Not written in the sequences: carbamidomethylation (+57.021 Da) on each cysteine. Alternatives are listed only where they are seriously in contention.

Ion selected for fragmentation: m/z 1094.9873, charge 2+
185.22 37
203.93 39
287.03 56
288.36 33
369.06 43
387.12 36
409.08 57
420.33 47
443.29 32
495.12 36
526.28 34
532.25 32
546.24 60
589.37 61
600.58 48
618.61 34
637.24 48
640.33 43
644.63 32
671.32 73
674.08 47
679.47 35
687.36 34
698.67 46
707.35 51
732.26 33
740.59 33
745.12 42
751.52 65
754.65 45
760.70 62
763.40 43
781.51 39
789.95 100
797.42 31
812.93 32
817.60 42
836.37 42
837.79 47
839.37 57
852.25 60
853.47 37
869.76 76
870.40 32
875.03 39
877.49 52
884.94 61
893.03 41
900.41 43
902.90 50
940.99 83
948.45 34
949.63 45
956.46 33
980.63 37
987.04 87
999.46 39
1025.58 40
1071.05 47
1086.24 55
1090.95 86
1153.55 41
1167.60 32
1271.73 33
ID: SGCGMAQAAMGPFYCPLDKK
Est. probability: 90%
Other candidates: n/a
PTMs: only the fixed ones; Formula: C93H145N25O28S4; Calculated mass: 2187.9574 Da; Precursor mass error: +1.2 ppm; Matched intensity: 6%; Bonds covered: 2 of 19; Observed mass: 2187.960 Da; Order not shown by the fragments: S1-A8, A9-G11, P12-K20
Labelled peaks:
185.22 37 none
203.93 39 none
287.03 56 b3-18
288.36 33 none
369.06 43 none
387.12 36 none
409.08 57 none
420.33 47 none
443.29 32 none
495.12 36 none
526.28 34 none
532.25 32 none
546.24 60 none
589.37 61 none
600.58 48 none
618.61 34 none
637.24 48 none
640.33 43 none
644.63 32 none
671.32 73 none
674.08 47 none
679.47 35 none
687.36 34 none
698.67 46 none
707.35 51 none
732.26 33 none
740.59 33 none
745.12 42 none
751.52 65 none
754.65 45 none
760.70 62 none
763.40 43 b8
781.51 39 none
789.95 100 none
797.42 31 none
812.93 32 none
817.60 42 none
836.37 42 none
837.79 47 none
839.37 57 none
852.25 60 none
853.47 37 none
869.76 76 none
870.40 32 none
875.03 39 none
877.49 52 none
884.94 61 none
893.03 41 none
900.41 43 none
902.90 50 none
940.99 83 none
948.45 34 none
949.63 45 none
956.46 33 none
980.63 37 none
987.04 87 none
999.46 39 none
1025.58 40 none
1071.05 47 none
1086.24 55 precursor-18^2
1090.95 86 none
1153.55 41 none
1167.60 32 y9
1271.73 33 none

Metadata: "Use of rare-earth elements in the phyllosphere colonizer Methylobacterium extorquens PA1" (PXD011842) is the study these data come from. The material is from Methylorubrum extorquens PA1. Experimental condition: strain: PA1; material: bacterial cells; setting: in planta (Arabidopsis thaliana phyllosphere). The peptides come from proteins digested with trypsin. Spectra were recorded on Orbitrap Fusion using HCD fragmentation. The fragment scans are low resolution (about ±0.5 m/z).